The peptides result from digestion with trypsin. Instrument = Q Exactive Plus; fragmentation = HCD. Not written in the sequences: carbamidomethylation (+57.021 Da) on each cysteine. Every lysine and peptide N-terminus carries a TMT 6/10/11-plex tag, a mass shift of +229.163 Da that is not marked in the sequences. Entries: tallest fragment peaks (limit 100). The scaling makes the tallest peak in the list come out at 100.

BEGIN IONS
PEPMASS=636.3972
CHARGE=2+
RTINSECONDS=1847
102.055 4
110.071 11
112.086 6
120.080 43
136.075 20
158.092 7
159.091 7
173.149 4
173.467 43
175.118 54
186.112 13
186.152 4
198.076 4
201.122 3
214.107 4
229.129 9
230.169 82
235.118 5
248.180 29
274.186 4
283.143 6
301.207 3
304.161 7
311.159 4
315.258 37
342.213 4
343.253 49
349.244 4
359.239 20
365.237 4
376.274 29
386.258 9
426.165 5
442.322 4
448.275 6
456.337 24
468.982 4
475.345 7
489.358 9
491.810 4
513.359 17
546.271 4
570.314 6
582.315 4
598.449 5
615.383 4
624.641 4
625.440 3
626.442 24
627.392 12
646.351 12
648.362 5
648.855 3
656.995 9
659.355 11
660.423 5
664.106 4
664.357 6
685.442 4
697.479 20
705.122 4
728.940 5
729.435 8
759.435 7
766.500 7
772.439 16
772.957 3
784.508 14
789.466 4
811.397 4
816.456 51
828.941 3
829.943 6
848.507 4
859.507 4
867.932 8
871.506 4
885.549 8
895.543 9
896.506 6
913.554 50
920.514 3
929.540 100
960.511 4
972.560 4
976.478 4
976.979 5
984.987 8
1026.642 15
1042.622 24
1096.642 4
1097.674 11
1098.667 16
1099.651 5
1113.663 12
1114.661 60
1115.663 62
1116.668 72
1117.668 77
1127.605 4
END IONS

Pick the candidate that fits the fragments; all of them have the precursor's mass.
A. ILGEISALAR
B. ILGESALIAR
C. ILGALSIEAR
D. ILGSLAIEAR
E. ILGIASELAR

E, that is, ILGIASELAR.

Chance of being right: 99%
Peak annotations: y9 929.540, whole tag 230.169, y1 175.118, y8 816.456, b7 913.554, b1 343.253, a1 315.258, b2 456.337, b4 626.442, y3 359.239, b5 697.479, b3 513.359, b8 1026.642, b6 784.508, y6 646.351, precursor-H2O++ 627.392, b9 1097.674, y2-NH3 229.129, b7-H2O 895.543, b6-H2O 766.500, y1-NH3 158.092, y7 759.435, imm R-NH3 112.086, a4 598.449, imm E 102.055, y3-NH3 342.213